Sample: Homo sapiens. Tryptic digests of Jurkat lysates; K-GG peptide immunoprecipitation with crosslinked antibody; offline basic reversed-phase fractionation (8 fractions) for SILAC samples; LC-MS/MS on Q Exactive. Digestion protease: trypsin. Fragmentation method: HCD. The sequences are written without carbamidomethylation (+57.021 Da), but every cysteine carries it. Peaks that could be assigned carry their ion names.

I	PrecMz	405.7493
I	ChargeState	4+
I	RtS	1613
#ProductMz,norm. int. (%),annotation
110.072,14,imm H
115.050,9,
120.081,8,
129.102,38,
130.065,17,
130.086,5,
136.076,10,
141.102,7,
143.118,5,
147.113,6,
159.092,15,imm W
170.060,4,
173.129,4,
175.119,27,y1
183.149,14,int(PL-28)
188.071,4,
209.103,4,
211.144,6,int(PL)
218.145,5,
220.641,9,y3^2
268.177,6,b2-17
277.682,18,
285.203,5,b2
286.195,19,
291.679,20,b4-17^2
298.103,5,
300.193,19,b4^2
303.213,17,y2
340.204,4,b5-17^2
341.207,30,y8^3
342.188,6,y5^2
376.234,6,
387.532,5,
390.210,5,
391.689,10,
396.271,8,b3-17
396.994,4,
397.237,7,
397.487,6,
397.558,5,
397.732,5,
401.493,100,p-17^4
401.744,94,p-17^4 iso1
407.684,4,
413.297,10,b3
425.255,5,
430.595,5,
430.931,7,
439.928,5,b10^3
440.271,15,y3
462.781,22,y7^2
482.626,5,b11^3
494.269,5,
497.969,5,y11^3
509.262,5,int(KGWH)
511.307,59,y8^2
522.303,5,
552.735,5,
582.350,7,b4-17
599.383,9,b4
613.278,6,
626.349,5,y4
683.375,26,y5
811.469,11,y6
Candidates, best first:
1. KRKWPLKGWHKR - firm
Modified residues: none
Theoretical neutral mass: 1618.9685 Da
Error: -0.2 ppm
Explained intensity: 69%
Bond coverage: 11 of 11
Neutral mass: 1618.968 Da
Stretches of unproven order: none